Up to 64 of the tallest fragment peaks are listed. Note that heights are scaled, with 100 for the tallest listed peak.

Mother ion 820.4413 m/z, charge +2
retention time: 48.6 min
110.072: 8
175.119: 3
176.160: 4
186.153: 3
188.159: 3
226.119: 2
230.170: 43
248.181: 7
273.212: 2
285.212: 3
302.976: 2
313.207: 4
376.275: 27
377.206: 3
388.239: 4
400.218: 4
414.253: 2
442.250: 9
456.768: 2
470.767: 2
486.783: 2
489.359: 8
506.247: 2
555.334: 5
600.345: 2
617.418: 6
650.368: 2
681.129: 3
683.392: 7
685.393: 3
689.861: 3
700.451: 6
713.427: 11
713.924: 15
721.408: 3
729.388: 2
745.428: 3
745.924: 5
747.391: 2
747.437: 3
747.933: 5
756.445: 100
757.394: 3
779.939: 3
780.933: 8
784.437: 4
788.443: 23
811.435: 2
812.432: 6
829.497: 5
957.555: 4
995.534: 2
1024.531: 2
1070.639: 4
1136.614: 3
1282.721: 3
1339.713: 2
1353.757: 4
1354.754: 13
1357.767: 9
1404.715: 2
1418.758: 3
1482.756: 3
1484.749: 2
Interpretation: [TMT6plex]-M[Oxidation]EIQEM[Oxidation]QLK[TMT6plex] (confidence 45%) or [TMT6plex]-M[Oxidation]ELQEM[Oxidation]QLK[TMT6plex] (confidence 45%)
Observed mass: 1638.868 Da
Labelled peaks (first sequence):
cleaved tag	230.170
y1	376.275
b1	377.206
b2-64	442.250
y2	489.359
b2	506.247
b3-64	555.334
y3	617.418
b4-64	683.392
y4-64	700.451
b4	747.391
p-64^2	788.443
p-18^2	811.435
b5-64	812.432
y5-64	829.497
y6-64	957.555
y7-64	1070.639

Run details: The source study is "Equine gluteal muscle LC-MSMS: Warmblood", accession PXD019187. Species of origin: Equus caballus. The digesting enzyme was trypsin. Data were collected on Q Exactive HF.